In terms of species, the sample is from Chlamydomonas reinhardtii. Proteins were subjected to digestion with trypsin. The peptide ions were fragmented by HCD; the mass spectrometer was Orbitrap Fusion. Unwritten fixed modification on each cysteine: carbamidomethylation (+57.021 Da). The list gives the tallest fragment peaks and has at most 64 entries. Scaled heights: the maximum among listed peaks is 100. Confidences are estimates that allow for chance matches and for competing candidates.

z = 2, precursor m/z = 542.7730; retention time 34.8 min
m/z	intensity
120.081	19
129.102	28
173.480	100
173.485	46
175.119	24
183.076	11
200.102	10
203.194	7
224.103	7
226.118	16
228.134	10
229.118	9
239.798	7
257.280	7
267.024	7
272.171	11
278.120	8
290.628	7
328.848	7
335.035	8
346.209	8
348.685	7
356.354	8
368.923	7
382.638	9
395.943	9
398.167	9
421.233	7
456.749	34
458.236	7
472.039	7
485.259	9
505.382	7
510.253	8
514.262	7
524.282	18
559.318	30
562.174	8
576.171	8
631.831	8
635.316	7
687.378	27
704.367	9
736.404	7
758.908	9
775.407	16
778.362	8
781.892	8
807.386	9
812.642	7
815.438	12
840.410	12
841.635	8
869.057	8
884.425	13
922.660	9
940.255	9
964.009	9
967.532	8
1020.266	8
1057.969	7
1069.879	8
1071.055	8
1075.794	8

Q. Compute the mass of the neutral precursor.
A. 1083.531 Da, from (m/z − 1.00728) × 2.

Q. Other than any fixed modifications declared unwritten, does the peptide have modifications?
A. No, none.

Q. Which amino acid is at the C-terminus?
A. Arginine, i.e. R.

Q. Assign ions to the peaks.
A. 175.119 [y1 +R]; 559.318 [y5]; 687.378 [y6 +Q]; 815.438 [y7 +Q]; 456.749 [y8++ +P]; 485.259 [y9++ +G]; 398.167 [b4]

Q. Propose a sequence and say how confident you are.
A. {"DGPQQAEALR": "99%"}